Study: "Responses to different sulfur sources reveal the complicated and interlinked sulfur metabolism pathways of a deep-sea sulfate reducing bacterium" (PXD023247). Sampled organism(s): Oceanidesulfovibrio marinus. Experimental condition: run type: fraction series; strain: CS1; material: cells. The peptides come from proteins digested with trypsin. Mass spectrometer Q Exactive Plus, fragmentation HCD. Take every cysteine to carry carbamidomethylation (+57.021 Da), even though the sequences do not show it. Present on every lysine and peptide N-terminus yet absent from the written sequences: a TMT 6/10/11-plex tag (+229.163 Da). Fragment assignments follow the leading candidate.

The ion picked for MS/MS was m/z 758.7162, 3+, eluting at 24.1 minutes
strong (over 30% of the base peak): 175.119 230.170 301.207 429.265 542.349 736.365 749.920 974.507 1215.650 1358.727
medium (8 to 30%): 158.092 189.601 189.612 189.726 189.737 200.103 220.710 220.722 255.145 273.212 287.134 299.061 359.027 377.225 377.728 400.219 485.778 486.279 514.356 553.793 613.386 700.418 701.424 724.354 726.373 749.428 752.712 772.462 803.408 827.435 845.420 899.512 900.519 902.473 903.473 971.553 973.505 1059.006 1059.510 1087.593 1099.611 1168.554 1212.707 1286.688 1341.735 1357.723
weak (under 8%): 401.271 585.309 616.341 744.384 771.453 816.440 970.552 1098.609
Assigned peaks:
* 158.092 = y1-17
* 175.119 = y1
* 230.170 = whole tag
* 255.145 = y2-17
* 287.134 = internal SAQ
* 553.793 = b8^2+
* 585.309 = y6
* 724.354 = b11^2+
* 736.365 = y13^2+
* 752.712 = precursor-18^3+
* 803.408 = b6
* 827.435 = y8
* 845.420 = b13^2+
* 1168.554 = y11
First choice: TGSAQEFRPEDIEAQGGPR (fairly high)
Molecular formula: C93[13C]4H153N28[15N]O34; Matched intensity: 28%; Bond coverage: 5 of 18; Order not shown by the fragments: T1-E6, F7-R8, P9-D11, I12-E13, A14-P18
Probably mixed in: AQLASAQAQLER (2+), giving b2 429.265, b3 542.349, b4 613.386, y5 616.341, b5 700.418, b6 771.453, b7 899.512, y8 902.473, b8 970.552, y9 973.505, b9 1098.609